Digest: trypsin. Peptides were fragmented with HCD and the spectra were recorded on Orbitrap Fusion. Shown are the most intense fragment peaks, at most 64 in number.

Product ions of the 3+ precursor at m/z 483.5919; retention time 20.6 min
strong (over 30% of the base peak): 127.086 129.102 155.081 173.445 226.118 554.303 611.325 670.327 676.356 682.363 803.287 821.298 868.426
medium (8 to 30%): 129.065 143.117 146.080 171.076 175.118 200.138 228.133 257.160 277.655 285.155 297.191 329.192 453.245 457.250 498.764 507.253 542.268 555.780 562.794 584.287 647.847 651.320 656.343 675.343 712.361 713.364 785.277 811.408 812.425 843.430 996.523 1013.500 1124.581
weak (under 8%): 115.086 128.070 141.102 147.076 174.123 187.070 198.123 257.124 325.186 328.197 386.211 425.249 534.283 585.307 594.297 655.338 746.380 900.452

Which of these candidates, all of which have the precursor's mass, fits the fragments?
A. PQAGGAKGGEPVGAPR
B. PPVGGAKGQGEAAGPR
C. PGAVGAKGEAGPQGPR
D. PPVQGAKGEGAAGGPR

The answer is PGAVGAKGEAGPQGPR, option C. Count of matched b and y ions: 3 for A, 3 for B, 20 for C and 6 for D.

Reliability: very high, 99%
Explained peaks: y9 at 868.426, y6 at 611.325, b2 at 155.081, y15^2 at 676.356, y7 at 682.363, b3 at 226.118, a2 at 127.086, y5 at 554.303, y10^2 at 498.764, y12^2 at 562.794, y3 at 329.192, y8 at 811.408, y10 at 996.523, y5^2 at 277.655, a4 at 297.191, y12 at 1124.581, y14^2 at 647.847, y1 at 175.118, internal GAV at 228.133, internal GAVG at 285.155, internal AK at 200.138, internal GA at 129.065, y4 at 457.250, b6 at 453.245, internal GAK at 257.160, b4 at 325.186, internal GE at 187.070, y11^2 at 534.283, a3 at 198.123, a6 at 425.249, y6-NH3 at 594.297